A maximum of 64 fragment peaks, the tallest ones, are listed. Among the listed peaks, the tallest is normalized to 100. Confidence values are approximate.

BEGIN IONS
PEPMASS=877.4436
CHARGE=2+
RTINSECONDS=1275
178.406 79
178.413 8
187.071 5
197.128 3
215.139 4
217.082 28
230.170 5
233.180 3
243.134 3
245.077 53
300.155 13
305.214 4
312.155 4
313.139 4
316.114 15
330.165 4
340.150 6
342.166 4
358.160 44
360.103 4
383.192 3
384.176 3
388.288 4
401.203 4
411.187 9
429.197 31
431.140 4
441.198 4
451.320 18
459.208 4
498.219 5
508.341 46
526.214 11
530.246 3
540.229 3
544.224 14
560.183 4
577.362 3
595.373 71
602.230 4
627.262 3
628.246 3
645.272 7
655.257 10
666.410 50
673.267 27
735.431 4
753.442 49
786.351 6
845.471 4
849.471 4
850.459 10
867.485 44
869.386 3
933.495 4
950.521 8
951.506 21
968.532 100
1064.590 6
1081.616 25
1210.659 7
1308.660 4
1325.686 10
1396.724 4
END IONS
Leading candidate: DELADEITNSASGK(tmtpro) (0.99)
Modifications: a TMTpro tag on K14
Calculated mass: 1752.8702 Da
Precursor error: +1.4 ppm
Explained intensity: 83%
Cleavages seen: 12 of 13
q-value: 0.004
Observed mass: 1752.873 Da
Stretches of unproven order: D1-E2
Peak assignments: int. AD 187.071, int. IT-H2O 197.128, int. IT 215.139, a2+ 217.082, int. EL 243.134, b2+ 245.077, int. LAD 300.155, tag ion 305.214, int. ADE 316.114, a3+ 330.165, b3-H2O+ 340.150, b3+ 358.160, a4+ 401.203, b4-H2O+ 411.187, b4+ 429.197, y1+ 451.320, int. DEIT 459.208, y2+ 508.341, b5-H2O+ 526.214, b5+ 544.224, y3-H2O+ 577.362, y3+ 595.373, a6+ 645.272, b6-H2O+ 655.257, y4+ 666.410, b6+ 673.267, y5-H2O+ 735.431, y5+ 753.442, b7+ 786.351, y6-H2O+ 849.471, y6-NH3+ 850.459, y6+ 867.485, b8-H2O+ 869.386, y7-H2O+ 950.521, y7-NH3+ 951.506, y7+ 968.532, y8-NH3+ 1064.590, y8+ 1081.616, y9+ 1210.659, y10-NH3+ 1308.660, y10+ 1325.686, y11+ 1396.724

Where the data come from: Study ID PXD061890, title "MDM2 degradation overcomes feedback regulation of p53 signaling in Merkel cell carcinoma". The sample was prepared from Homo sapiens. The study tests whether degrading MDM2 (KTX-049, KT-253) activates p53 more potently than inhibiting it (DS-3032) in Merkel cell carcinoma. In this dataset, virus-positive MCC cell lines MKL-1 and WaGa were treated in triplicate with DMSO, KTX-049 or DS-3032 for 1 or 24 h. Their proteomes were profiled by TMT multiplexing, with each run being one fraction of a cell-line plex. The protein sample was treated with trypsin for digestion. How were the spectra acquired? On Orbitrap Fusion Lumos, using HCD.